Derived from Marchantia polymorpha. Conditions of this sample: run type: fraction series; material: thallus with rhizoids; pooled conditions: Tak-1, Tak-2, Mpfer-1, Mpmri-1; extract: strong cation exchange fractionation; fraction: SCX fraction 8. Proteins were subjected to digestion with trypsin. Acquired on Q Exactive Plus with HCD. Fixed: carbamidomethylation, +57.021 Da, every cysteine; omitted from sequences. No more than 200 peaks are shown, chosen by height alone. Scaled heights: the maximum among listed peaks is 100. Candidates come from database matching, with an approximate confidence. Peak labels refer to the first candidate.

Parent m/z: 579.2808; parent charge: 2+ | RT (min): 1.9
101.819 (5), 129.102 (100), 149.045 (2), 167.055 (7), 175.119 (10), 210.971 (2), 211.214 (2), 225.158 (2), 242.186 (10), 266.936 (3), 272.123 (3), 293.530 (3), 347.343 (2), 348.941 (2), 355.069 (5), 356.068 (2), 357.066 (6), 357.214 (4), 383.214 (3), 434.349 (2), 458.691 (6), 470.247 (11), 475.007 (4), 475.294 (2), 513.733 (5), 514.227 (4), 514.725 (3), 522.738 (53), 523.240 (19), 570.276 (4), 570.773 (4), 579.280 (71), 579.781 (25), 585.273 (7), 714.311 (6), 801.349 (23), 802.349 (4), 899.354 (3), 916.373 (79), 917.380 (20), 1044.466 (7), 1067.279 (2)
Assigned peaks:
175.12,y1
383.21,y3
470.25,y4
585.27,y5
714.31,y6
801.35,y7
916.37,y8
458.69,y8++
1044.47,y9
522.74,y9++
242.19,b2
357.21,b3
899.35,y8-NH3
513.73,y9-H2O++
514.23,y9-NH3++
225.16,b2-NH3
570.28,parent-H2O++
579.28,parent++
514.73,y9-NH3++ isotope
523.24,y9++ isotope
570.77,parent-H2O++ isotope
579.78,parent++ isotope
802.35,y7 isotope
917.38,y8 isotope
Plausible peptides:
* IKDSEDSAHR [confident, 99%]
Modifications: none
Formula: C46H76N16O19
Theoretical neutral mass: 1156.5473 Da
Precursor mass error: -0.2 ppm
Intensity explained: 71%
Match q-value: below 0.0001
Observed mass: 1156.547 Da